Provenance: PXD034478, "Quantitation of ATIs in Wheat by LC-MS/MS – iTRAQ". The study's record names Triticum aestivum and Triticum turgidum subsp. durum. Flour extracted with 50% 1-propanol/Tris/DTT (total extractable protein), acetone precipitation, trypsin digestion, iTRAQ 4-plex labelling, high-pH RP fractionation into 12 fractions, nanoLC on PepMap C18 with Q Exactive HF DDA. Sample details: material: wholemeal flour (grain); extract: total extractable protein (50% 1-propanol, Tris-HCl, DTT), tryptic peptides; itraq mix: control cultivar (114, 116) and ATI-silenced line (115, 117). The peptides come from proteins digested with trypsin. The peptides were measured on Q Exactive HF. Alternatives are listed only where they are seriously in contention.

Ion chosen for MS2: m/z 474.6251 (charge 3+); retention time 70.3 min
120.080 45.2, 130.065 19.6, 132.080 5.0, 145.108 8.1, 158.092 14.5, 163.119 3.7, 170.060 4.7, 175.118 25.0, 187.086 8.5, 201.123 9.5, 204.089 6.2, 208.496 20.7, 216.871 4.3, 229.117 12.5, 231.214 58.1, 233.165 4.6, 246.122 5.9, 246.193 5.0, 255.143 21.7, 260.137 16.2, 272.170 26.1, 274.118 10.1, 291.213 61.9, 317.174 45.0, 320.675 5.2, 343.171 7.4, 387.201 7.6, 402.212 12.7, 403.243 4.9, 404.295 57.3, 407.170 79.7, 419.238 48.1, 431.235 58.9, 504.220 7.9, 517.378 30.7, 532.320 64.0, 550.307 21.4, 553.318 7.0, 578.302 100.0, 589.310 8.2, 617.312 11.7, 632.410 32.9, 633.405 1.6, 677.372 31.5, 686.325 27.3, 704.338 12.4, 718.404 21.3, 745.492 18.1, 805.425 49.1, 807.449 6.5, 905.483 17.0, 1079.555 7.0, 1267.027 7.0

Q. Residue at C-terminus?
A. K (lysine).

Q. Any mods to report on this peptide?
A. Yes, it has an iTRAQ 4-plex tag on the N-terminus and an iTRAQ 4-plex tag on K10.

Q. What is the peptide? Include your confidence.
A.
* (+144.10)-SAQFVLDLLK(+144.10), probability 99%

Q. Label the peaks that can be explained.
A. {"y1": 291.21, "y2": 404.30, "y3": 517.38, "y4": 632.41, "y5": 745.49, "b3": 431.24, "b4": 578.30, "b5": 677.37, "b7": 905.48, "a3": 403.24, "a4": 550.31, "Imm-F": 120.08, "cleaved tag": 145.11}
Likely also present: (+144.10)-DM(+15.99)PLSWIFPR [z=3] - y1 175.12, y2 272.17, b2 407.17, y3 419.24, b3 504.22, y4 532.32, b5 704.34, y5 718.40